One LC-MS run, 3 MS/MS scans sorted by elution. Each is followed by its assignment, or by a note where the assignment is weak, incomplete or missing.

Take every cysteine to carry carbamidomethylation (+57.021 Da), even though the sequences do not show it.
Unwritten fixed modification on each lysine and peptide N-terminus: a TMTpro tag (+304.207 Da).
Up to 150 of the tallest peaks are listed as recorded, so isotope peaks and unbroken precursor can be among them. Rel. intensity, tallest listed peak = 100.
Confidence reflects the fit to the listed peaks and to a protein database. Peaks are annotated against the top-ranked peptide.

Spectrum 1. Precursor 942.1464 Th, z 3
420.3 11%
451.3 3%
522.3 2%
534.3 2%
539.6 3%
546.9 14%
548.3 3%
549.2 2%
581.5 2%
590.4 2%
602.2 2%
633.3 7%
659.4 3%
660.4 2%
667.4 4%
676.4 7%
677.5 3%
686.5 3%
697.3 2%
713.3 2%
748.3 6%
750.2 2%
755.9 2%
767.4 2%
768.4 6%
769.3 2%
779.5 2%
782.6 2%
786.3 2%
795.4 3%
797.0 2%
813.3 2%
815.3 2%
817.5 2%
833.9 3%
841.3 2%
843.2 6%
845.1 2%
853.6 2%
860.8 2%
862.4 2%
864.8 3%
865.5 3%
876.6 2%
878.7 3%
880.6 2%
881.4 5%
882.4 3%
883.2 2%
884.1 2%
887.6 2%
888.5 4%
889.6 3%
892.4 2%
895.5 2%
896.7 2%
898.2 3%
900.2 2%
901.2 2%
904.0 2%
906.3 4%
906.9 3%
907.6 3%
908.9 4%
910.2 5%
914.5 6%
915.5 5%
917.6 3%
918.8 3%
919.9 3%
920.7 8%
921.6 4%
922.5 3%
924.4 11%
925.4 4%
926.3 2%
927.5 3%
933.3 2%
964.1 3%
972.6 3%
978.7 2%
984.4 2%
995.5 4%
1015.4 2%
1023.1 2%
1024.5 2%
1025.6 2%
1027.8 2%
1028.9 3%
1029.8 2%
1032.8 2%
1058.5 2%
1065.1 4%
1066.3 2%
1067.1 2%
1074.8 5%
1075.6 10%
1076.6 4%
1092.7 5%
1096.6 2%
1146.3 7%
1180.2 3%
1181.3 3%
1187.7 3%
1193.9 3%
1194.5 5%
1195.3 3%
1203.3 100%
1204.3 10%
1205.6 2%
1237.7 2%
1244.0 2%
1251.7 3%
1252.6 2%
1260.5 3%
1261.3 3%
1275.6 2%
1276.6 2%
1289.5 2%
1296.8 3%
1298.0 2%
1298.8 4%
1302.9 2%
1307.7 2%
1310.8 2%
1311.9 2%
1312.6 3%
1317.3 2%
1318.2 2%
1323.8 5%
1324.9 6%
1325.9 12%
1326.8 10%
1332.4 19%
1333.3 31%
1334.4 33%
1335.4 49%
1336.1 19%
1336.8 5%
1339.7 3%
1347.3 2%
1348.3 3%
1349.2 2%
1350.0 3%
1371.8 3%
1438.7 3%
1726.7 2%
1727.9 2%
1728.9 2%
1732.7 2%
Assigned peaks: 1092.7 (y8), 546.9 (y8^2+), 1728.9 (y14), 1203.3 (y20^2+), 420.3 (b1), 534.3 (b2), 697.3 (b3), 768.4 (b4), 881.4 (b5), 1096.6 (b7), 1732.7 (b13), 1325.9 (b20^2+), 769.3 (b4 isotope), 882.4 (b5 isotope)
Leading candidate: N(+0.98)NYALNTTATYAEPYRPIQYR (confidence 80%); or NN(+0.98)YALNTTATYAEPYRPIQYR (confidence 20%)
Localization is not certain.
Measured neutral mass: 2823.417 Da

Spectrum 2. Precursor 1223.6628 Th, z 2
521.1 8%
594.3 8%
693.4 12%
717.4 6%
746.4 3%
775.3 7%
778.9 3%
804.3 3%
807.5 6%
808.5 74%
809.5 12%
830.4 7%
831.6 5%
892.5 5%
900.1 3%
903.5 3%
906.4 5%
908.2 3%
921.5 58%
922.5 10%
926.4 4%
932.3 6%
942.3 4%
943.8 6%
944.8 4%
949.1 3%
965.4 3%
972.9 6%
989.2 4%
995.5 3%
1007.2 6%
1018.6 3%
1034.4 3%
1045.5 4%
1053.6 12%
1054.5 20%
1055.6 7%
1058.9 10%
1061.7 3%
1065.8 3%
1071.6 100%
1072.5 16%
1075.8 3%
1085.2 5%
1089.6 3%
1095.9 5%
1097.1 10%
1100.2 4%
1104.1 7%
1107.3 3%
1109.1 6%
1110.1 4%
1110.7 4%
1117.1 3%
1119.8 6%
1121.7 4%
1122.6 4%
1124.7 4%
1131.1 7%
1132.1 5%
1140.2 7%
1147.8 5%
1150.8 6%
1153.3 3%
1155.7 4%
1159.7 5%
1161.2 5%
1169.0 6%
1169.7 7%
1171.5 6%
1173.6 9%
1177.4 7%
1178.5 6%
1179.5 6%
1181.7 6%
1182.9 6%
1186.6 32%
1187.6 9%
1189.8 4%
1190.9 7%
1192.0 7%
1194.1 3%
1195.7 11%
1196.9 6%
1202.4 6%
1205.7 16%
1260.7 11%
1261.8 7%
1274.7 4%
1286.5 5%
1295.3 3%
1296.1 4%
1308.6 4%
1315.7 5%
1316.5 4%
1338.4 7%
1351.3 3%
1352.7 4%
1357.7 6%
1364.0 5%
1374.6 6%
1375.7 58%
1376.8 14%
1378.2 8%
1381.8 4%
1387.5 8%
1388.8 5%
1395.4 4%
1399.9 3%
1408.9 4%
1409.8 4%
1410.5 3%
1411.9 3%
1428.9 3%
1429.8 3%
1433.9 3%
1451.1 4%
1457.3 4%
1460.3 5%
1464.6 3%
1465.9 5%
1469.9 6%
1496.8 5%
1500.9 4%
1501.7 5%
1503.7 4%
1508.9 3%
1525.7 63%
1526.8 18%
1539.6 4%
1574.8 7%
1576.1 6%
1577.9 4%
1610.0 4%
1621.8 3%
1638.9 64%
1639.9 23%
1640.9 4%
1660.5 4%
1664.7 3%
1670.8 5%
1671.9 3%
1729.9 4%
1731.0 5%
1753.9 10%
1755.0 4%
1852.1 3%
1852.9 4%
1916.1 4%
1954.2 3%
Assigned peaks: 717.4 (y5), 1071.6 (y8), 1186.6 (y9), 1315.7 (y10), 1525.7 (y12), 1638.9 (y13), 1753.9 (y14), 594.3 (b3), 693.4 (b4), 808.5 (b5), 921.5 (b6), 1018.6 (b7), 1260.7 (b9), 1375.7 (b10), 1503.7 (b11), 1729.9 (b13), 1053.6 (y8-H2O), 1054.5 (y8-NH3), 1621.8 (y13-NH3), 903.5 (b6-H2O), 1357.7 (b10-H2O), 809.5 (b5 isotope), 922.5 (b6 isotope), 1055.6 (y8-NH3 isotope), 1072.5 (y8 isotope), 1187.6 (y9 isotope), 1261.8 (b9 isotope), 1316.5 (y10 isotope), 1376.8 (b10 isotope), 1526.8 (y12 isotope), 1639.9 (y13 isotope), 1731.0 (b13 isotope), 1755.0 (y14 isotope)
Leading candidate: TSTVDLPIEN(+0.98)QLLWQIDR (confidence 98%)
Error: +1.4 ppm
Share of listed intensity explained: 54%
Backbone bonds with an ion: 10 of 17
Measured neutral mass: 2445.311 Da
Residues whose order the peaks leave open: T1-T3, W14-R18

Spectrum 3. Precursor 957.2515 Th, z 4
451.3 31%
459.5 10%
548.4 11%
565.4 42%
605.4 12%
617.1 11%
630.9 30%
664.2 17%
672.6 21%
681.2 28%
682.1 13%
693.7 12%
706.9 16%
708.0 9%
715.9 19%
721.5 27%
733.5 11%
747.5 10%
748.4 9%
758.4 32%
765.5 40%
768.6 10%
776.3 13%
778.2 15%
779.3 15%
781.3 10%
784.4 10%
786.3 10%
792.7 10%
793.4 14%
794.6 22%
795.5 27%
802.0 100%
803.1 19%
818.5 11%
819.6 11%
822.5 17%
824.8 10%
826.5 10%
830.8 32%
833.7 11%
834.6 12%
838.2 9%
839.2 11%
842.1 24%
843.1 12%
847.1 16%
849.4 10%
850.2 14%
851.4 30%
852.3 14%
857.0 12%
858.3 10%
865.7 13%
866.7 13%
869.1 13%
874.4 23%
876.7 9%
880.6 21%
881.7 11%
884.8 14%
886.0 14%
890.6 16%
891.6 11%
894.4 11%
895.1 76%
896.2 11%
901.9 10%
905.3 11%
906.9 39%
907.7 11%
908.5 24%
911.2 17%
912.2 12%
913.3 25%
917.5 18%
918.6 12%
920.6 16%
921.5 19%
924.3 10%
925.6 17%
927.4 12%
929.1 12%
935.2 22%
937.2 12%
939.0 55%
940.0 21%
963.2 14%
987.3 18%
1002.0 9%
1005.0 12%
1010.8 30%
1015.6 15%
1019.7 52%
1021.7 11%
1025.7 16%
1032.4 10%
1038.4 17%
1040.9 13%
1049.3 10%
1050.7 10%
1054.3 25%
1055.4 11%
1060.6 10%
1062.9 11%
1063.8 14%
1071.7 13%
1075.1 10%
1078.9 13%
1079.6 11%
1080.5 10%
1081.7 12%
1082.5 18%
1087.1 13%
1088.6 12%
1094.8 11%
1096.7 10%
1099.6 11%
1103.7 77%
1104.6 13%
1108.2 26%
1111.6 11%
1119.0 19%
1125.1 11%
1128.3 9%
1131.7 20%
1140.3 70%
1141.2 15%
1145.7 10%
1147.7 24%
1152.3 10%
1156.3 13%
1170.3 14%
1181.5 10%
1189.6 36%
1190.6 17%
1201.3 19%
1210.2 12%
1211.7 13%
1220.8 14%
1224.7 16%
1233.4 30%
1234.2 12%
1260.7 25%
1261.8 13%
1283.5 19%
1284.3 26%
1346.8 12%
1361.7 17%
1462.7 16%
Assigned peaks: 451.3 (y1), 565.4 (y2), 908.5 (y5), 1021.7 (y6), 758.4 (y10^2+), 802.0 (y11^2+), 895.1 (y13^2+), 1140.3 (y17^2+), 1189.6 (y18^2+), 1233.4 (y19^2+), 747.5 (b4), 818.5 (b5), 917.5 (b6), 1032.4 (b7), 1147.7 (b8), 1260.7 (b9), 1361.7 (b10), 1019.7 (b16^2+), 1220.8 (b20^2+), 1346.8 (b22^2+), 1010.8 (b16-H2O^2+), 1103.7 (b18-H2O^2+), 918.6 (b6 isotope), 1261.8 (b9 isotope)
Leading candidate: VLTEAVDDITSVDDFLSVSEN(+0.98)HILEDVNK (confidence 95%)
Error: +1.7 ppm
Share of listed intensity explained: 29%
Backbone bonds with an ion: 18 of 28
Measured neutral mass: 3824.977 Da
Residues whose order the peaks leave open: V1-E4, D13-L16, S17-V18, N21-H22, E25-V27

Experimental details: Organism: Homo sapiens. Recorded for this sample: material: retina (macular punch inferior to fovea); mixed in multiplex: post-mortem interval 12 h and 18 h, 7 donors; fraction: high pH fraction 23% acetonitrile. Digested with trypsin. The instrument was Orbitrap Eclipse, and the fragmentation method was CID. Fragment tolerance: 0.5 m/z.